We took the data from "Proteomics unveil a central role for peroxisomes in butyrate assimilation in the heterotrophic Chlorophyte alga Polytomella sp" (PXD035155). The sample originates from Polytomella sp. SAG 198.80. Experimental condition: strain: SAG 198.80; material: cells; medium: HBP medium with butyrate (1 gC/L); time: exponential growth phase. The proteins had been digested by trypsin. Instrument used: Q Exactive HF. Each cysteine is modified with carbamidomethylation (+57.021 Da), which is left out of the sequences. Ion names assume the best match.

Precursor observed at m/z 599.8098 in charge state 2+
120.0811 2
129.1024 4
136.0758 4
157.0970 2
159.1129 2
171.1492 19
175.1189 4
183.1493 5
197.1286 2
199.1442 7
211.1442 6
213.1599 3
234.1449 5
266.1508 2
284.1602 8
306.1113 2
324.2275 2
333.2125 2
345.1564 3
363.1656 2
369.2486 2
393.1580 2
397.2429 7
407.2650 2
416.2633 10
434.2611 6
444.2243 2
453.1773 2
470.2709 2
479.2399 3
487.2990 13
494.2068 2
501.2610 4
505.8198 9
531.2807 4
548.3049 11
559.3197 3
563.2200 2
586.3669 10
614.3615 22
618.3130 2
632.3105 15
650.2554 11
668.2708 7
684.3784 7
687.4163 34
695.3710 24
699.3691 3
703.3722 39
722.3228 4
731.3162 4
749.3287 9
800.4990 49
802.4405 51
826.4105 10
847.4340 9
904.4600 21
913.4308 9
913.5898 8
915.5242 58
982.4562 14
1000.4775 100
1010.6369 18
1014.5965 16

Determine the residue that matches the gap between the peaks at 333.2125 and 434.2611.
The gap equals 101.0486 and corresponds to threonine (T), which has a residue mass of 101.0477.

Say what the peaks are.
234.1449 [y2 +SK], 333.2125 [y3 +V], 434.2611 [y4 +T], 548.3049 [y5 +N], 695.3710 [y6 +F], 826.4105 [y7 +M], 1000.4775 [y9 +SS], 199.1442 [b2 +VV], 129.1024 [y1-H2O], 531.2807 [y5-NH3], 982.4562 [y9-H2O], 171.1492 [a2], 306.1113 [int. SSM], 345.1564 [int. FNT-H2O], 363.1656 [int. FNT], 393.1580 [int. MFN], 453.1773 [int. SSMF], 494.2068 [int. MFNT], 120.0811 [imm F]

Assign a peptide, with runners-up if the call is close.
VVSSMFNTVSK
Conf.: 0.99

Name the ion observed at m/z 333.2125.
m/z 333.2125 = y3; the last 3 residues (VSK), charge 1+.

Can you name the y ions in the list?
y2, y3, y4, y5, y6, y7 and y9.

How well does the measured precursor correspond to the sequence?
That is an error of -1.1 ppm, since the calculated m/z is 599.8105.